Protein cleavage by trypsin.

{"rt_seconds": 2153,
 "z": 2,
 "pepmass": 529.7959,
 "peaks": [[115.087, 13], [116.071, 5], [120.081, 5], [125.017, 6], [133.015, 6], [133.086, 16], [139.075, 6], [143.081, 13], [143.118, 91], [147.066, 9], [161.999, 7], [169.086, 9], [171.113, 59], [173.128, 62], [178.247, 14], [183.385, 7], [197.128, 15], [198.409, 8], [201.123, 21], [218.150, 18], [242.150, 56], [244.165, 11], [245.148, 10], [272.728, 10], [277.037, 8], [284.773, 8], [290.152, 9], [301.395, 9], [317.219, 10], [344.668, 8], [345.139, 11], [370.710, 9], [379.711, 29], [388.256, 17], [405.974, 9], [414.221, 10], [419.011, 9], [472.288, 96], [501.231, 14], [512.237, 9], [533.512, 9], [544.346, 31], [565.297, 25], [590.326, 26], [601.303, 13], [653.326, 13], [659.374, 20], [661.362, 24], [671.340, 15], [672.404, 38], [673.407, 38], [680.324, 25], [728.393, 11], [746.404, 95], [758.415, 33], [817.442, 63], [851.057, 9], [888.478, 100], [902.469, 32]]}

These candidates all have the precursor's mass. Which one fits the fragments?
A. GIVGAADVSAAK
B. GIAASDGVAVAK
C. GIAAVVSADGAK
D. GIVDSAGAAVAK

B. Ion matches (b and y): 5 for A, 11 for B, 6 for C and 6 for D.

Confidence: 0.99
Annotation: internal AA-CO at 115.087, internal AA at 143.081, a2 at 143.118, b2 at 171.113, y2-NH3 at 201.123, y2 at 218.150, b3 at 242.150, y3 at 317.219, internal AASD at 345.139, y4 at 388.256, y6 at 544.346, b8-H2O at 653.326, y7 at 659.374, b8 at 671.340, y8-H2O at 728.393, y8 at 746.404, y9 at 817.442, y10 at 888.478